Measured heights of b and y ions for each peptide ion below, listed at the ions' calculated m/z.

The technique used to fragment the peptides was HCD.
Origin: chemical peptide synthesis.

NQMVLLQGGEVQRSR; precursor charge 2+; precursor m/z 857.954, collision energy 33
(243.109,100) <b2>;
(374.149,72) <b3>;
(473.218,50) <b4>;
(888.465,23) <y8>;
(175.119,22) <y1>;
(586.302,20) <b5>;
(1129.607,19) <y10>;
(1016.523,17) <y9>;
(1242.691,15) <y11>;
(645.379,14) <y5>;
(736.904,12) <y13 2+>;
(565.307,6) <y10 2+>;
(671.383,5) <y12 2+>;
(262.151,5) <y2>;
(621.849,4) <y11 2+>;
(800.933,4) <y14 2+>;
(546.311,4) <y4>;
(1341.760,4) <y12>

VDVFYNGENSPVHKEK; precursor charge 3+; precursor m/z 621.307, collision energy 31
(774.876,100) <y13 2+>;
(701.341,86) <y12 2+>;
(215.103,65) <b2>;
(824.410,58) <y14 2+>;
(881.923,52) <y15 2+>;
(619.810,48) <y11 2+>;
(314.171,27) <b3>;
(737.430,27) <y6>;
(541.309,23) <y4>;
(1124.569,21) <y10>;
(404.250,19) <y3>;
(562.788,18) <y10 2+>;
(938.505,17) <y8>;
(1238.612,14) <y11>;
(147.113,11) <y1>;
(276.155,10) <y2>;
(461.239,6) <b4>;
(1401.676,6) <y12>;
(1067.548,6) <y9>

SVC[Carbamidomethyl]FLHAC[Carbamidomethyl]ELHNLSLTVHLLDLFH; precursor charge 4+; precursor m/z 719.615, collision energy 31
(156.077,100) <y1>;
(644.340,34) <y5>;
(447.745,29) <y7 2+>;
(897.117,26) <y22 3+>;
(347.138,25) <b3>;
(187.108,25) <b2>;
(820.744,24) <b21 3+>;
(757.056,24) <y19 3+>;
(894.483,19) <y7>;
(707.012,19) <b18 3+>;
(303.145,18) <y2>;
(761.425,15) <y13 2+>;
(416.229,14) <y3>;
(794.751,13) <y20 3+>;
(531.256,13) <y4>;
(891.427,12) <b15 2+>;
(711.370,12) <y18 3+>;
(677.805,11) <b11 2+>;
(553.639,10) <y14 3+>;
(843.774,10) <y21 3+>;
(734.827,10) <b12 2+>;
(791.369,9) <b13 2+>;
(591.333,9) <y15 3+>;
(941.951,9) <b16 2+>;
(834.885,8) <b14 2+>;
(1217.544,8) <b10>;
(815.387,7) <b7>;
(494.207,7) <b4>;
(647.861,6) <y11 2+>;
(744.707,6) <b19 3+>;
(704.403,6) <y12 2+>;
(993.552,6) <y8>;
(1066.552,6) <y18 2+>;
(991.485,6) <b17 2+>;
(858.438,5) <b22 3+>;
(1094.599,5) <y9>;
(1294.715,5) <y11>;
(744.350,5) <b6>;
(607.291,5) <b5>;
(1031.033,5) <y17 2+>;
(829.954,4) <y14 2+>;
(782.401,4) <b20 3+>;
(886.496,2) <y15 2+>;
(1207.683,2) <y10>;
(547.803,2) <y9 2+>;
(497.279,1) <y8 2+>;
(604.345,1) <y10 2+>

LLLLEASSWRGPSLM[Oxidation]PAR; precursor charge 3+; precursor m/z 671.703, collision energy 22
(893.967,100) <y16 2+>;
(227.175,74) <b2>;
(780.883,70) <y14 2+>;
(837.425,64) <y15 2+>;
(716.362,45) <y13 2+>;
(680.843,27) <y12 2+>;
(340.259,25) <b3>;
(637.327,15) <y11 2+>;
(787.413,15) <y7>;
(585.338,11) <b10 2+>;
(175.119,10) <y1>;
(453.344,10) <b4>;
(950.509,9) <y17 2+>;
(593.811,6) <y10 2+>

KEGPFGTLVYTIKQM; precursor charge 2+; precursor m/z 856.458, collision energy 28
(781.932,100) <b14 2+>;
(406.212,72) <y3>;
(1306.704,48) <b12>;
(278.117,44) <y2>;
(929.509,32) <b9>;
(1193.620,26) <b11>;
(783.407,20) <y6>;
(1434.799,18) <b13>;
(1092.572,18) <b10>;
(830.441,15) <b8>;
(620.344,14) <y5>;
(597.314,10) <b11 2+>;
(519.296,9) <y4>;
(150.058,8) <y1>;
(717.903,7) <b13 2+>;
(882.475,7) <y7>;
(717.357,7) <b7>;
(559.287,6) <b5>;
(616.309,6) <b6>;
(315.166,6) <b3>;
(258.145,5) <b2>;
(792.411,4) <y14 2+>;
(465.258,3) <b9 2+>;
(1153.629,3) <y10>;
(727.889,3) <y13 2+>;
(653.856,3) <b12 2+>;
(995.559,3) <y8>;
(1454.771,3) <y13>;
(546.790,2) <b10 2+>

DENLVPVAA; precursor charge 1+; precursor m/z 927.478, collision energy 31
(359.120,100) <b3>;
(357.213,68) <y4>;
(472.204,55) <b4>;
(245.077,17) <b2>;
(571.272,10) <b5>;
(456.282,4) <y5>;
(260.160,3) <y3>;
(161.092,2) <y2>

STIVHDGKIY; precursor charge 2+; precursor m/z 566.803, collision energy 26
(476.267,100) <b9 2+>;
(182.081,44) <y1>;
(838.442,23) <b8>;
(732.367,19) <y6>;
(951.526,14) <b9>;
(831.436,9) <y7>;
(295.165,9) <y2>;
(472.764,7) <y8 2+>;
(189.087,7) <b2>;
(366.687,6) <y6 2+>;
(653.325,6) <b6>;
(302.171,6) <b3>;
(419.725,6) <b8 2+>;
(595.309,5) <y5>;
(538.298,5) <b5>;
(944.520,4) <y8>;
(416.222,4) <y7 2+>;
(480.282,3) <y4>

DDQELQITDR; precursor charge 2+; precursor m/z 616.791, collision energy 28
(632.336,100) <y5>;
(745.420,92) <y6>;
(504.278,61) <y4>;
(874.463,60) <y7>;
(391.194,58) <y3>;
(488.162,44) <b4>;
(359.120,29) <b3>;
(231.061,23) <b2>;
(175.119,21) <y1>;
(601.246,17) <b5>;
(290.146,13) <y2>;
(1002.521,9) <y8>;
(501.764,8) <y8 2+>;
(729.305,7) <b6>;
(842.389,4) <b7>;
(559.278,2) <y9 2+>;
(373.214,2) <y6 2+>;
(316.672,1) <y5 2+>

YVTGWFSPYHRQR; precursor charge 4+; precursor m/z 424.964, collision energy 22
(428.730,100) <y6 2+>;
(472.246,90) <y7 2+>;
(545.781,60) <y8 2+>;
(263.139,12) <b2>;
(364.187,12) <b3>;
(364.190,12) <y8 3+>;
(667.331,11) <y10 2+>;
(315.167,9) <y7 3+>;
(638.820,9) <y9 2+>;
(478.906,8) <y11 3+>;
(607.287,8) <b5>;
(286.156,8) <y6 3+>;
(421.208,7) <b4>;
(754.356,6) <b6>;
(380.204,3) <y5 2+>;
(717.855,3) <y11 2+>;
(298.672,1) <y4 2+>;
(175.119,1) <y1>

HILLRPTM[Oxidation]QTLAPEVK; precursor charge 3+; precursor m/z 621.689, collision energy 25
(806.958,100) <y14 2+>;
(863.500,31) <y15 2+>;
(251.150,31) <b2>;
(696.395,31) <b12 2+>;
(809.443,29) <b14 2+>;
(246.181,22) <y2>;
(750.416,13) <y13 2+>;
(147.113,12) <y1>;
(660.876,7) <b11 2+>;
(472.277,6) <y4>;
(858.977,6) <b15 2+>;
(1391.783,5) <b12>;
(604.334,5) <b10 2+>;
(831.520,4) <b7>;
(693.874,4) <y12 2+>;
(543.314,4) <y5>

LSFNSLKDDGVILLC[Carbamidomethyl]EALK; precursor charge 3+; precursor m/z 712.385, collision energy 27
(733.391,100) <y6>;
(846.475,97) <y7>;
(959.559,65) <y8>;
(1176.589,64) <b11>;
(620.307,51) <y5>;
(588.798,27) <b11 2+>;
(1077.521,26) <b10>;
(480.283,26) <y8 2+>;
(968.016,25) <y17 2+>;
(201.123,24) <b2>;
(147.113,23) <y1>;
(1289.674,21) <b12>;
(938.480,20) <b17 2+>;
(645.340,17) <b12 2+>;
(1011.532,14) <y18 2+>;
(662.351,11) <b6>;
(894.482,10) <y16 2+>

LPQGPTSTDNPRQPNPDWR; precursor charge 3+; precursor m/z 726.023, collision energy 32
(361.198,100) <y2>;
(919.432,92) <y16 2+>;
(890.922,30) <y15 2+>;
(983.462,28) <y17 2+>;
(640.318,27) <y10 2+>;
(175.119,24) <y1>;
(748.355,12) <y12 2+>;
(211.144,11) <b2>;
(791.871,10) <y13 2+>;
(842.395,7) <y14 2+>;
(784.374,7) <y6>;
(583.297,6) <y9 2+>;
(687.321,6) <y5>;
(396.224,5) <b4>;
(908.435,5) <b17 2+>;
(1031.988,5) <y18 2+>;
(339.203,4) <b3>

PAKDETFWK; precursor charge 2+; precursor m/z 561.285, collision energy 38
(147.113,100) <y1>;
(169.097,61) <b2>;
(333.192,35) <y2>;
(1024.510,33) <y8>;
(825.378,32) <y6>;
(953.473,24) <y7>;
(789.378,16) <b7>;
(480.261,13) <y3>;
(412.219,12) <b4>;
(642.309,10) <b6>;
(581.308,9) <y4>;
(710.351,9) <y5>;
(271.134,8) <b5 2+>